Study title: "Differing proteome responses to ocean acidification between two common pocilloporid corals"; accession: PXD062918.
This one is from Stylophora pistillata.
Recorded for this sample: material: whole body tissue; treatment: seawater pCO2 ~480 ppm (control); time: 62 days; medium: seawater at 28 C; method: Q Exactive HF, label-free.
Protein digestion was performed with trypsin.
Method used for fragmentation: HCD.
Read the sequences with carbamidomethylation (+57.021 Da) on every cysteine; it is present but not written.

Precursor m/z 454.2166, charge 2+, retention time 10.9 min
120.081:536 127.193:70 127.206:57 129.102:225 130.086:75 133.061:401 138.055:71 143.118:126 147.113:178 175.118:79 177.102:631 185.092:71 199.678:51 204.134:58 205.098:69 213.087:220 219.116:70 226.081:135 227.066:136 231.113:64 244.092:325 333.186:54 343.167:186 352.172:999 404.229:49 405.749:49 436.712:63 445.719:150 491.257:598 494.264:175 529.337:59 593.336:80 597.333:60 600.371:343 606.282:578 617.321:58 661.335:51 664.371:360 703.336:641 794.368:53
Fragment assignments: [(120.081, "imm(F)"), (175.118, "y(1)"), (177.102, "a(2)"), (185.092, "internal PD-CO"), (205.098, "b(2)"), (213.087, "internal PD"), (333.186, "y(3)"), (343.167, "y(7)-H2O^2"), (352.172, "y(7)^2"), (404.229, "y(4)"), (491.257, "y(5)"), (606.282, "y(6)"), (703.336, "y(7)")]
Best match: GFPDSAGTR
Chance of being right: 0.99
Mods: none
Matched intensity: 57%
Backbone bonds with an ion: 6 of 8
Residues the ladder does not order: G1-F2, G7-T8